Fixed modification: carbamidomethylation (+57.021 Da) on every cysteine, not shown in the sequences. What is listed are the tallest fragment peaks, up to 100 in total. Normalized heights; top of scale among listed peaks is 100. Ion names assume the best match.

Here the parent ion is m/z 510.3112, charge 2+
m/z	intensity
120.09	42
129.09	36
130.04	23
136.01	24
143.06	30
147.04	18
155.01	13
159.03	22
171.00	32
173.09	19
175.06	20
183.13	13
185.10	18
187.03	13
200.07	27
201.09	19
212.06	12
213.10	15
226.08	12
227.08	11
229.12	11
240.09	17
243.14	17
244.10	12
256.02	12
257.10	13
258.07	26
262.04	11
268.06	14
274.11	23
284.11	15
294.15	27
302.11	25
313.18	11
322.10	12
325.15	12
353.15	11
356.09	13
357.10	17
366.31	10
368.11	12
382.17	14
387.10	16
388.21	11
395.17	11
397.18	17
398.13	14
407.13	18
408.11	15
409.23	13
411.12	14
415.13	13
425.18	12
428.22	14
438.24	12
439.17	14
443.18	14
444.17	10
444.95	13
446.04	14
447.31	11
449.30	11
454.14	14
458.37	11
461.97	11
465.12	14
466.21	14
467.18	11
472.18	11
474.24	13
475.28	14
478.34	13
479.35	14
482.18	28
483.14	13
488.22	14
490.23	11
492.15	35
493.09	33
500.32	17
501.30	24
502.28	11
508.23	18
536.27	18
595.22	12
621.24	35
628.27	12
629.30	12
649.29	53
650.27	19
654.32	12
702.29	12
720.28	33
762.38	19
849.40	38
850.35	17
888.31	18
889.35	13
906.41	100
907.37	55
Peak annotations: 906.41 (y8+); 907.37 (y8+ isotope); 649.29 (y5+); 120.09 (imm(F)); 849.40 (y7+); 129.09 (y1-H2O+); 171.00 (b2+); 143.06 (a2+); 294.15 (y2+); 258.07 (b3+); 501.30 (p-H2O++); 650.27 (y5+ isotope); 762.38 (y6+); 147.04 (y1+); 536.27 (y4+); 407.13 (y3+); 240.09 (b3-H2O+); 850.35 (y7+ isotope); 466.21 (b5-H2O+); 595.22 (b6-H2O+); 353.15 (b4-H2O+)
Rank 1: IGSIIEIFK (0.99)
Share of listed intensity explained: 34% | Backbone bonds with an ion: 8 of 8 | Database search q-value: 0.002 | Protein match: DM10 domain-containing protein (A0A913XW34) | Species: Exaiptasia diaphana

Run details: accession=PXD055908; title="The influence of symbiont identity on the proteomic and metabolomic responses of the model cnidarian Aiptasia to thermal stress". The material is from Exaiptasia diaphana. Experimental condition: material: host tissue fraction (symbionts removed). The sample was digested using trypsin. Fragmentation: HCD; instrument: Orbitrap Fusion Lumos. Fragment m/z values are accurate only to about 0.5.